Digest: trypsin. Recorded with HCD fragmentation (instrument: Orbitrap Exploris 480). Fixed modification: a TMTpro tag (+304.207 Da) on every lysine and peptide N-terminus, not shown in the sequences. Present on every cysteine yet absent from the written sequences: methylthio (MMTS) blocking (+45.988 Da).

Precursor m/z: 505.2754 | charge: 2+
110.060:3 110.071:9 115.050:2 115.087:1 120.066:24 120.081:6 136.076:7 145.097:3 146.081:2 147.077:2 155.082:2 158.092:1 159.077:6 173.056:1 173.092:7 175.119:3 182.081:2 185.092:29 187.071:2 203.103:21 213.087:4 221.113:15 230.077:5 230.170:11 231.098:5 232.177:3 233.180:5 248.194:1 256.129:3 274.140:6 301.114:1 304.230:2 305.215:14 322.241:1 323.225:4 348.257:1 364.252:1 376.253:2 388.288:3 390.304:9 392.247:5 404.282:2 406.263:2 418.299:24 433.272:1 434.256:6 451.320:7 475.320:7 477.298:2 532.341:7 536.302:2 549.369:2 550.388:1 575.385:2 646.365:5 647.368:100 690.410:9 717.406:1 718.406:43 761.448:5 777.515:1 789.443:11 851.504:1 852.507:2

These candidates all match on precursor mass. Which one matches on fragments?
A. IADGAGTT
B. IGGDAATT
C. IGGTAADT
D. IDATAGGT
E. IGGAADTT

IGGDAATT, option B.

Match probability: 99%
Ions assigned: 647.37 [b4], 718.41 [b5], 120.07 [y1], 418.30 [b1], 203.10 [y2-H2O], 221.11 [y2], 305.22 [intact tag], 789.44 [b6], 690.41 [a5], 390.30 [a1], 532.34 [b3], 173.09 [internal-AT], 475.32 [b2], 274.14 [y3-H2O], 159.08 [internal-DA-CO], 230.08 [internal-GGD], 761.45 [a6], 145.10 [internal-AT-CO], 187.07 [internal-DA], 155.08 [internal-AT-H2O], 115.05 [internal-GG], 301.11 [internal-GGDA], 173.06 [internal-GD]